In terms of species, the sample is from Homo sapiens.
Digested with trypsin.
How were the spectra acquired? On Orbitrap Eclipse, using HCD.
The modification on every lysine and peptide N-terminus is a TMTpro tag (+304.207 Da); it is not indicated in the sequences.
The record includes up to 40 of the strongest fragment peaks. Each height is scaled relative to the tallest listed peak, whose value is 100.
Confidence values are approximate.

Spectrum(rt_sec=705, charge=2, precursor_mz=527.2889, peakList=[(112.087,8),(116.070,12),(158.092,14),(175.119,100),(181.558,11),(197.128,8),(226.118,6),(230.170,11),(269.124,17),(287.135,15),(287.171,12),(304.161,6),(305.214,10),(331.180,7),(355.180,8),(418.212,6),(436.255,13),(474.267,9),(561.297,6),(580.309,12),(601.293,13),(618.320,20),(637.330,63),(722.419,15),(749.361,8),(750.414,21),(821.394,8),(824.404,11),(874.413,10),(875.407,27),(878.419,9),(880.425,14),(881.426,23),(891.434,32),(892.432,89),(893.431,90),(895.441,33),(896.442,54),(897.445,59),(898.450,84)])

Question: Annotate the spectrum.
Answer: 112.09 is imm(R-17); 158.09 is y1-17; 175.12 is y1; 287.14 is y2-17; 304.16 is y2; 305.21 is whole tag; 436.26 is b1; 474.27 is y4; 561.30 is y5; 580.31 is b3; 601.29 is y6-17; 618.32 is y6; 637.33 is b4; 722.42 is a5; 750.41 is b5

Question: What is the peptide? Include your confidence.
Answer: MGSGIER, probability 99%

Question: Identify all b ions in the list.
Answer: b1, b3, b4 and b5.

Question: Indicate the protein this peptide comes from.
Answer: Heterogeneous nuclear ribonucleoprotein M (HNRNPM, P52272), residues 450 to 456.

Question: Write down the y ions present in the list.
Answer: y1, y2, y4, y5 and y6.

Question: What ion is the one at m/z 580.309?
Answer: Assignment for m/z 580.309: b3, i.e. the first 3 residues (MGS), charge 1+.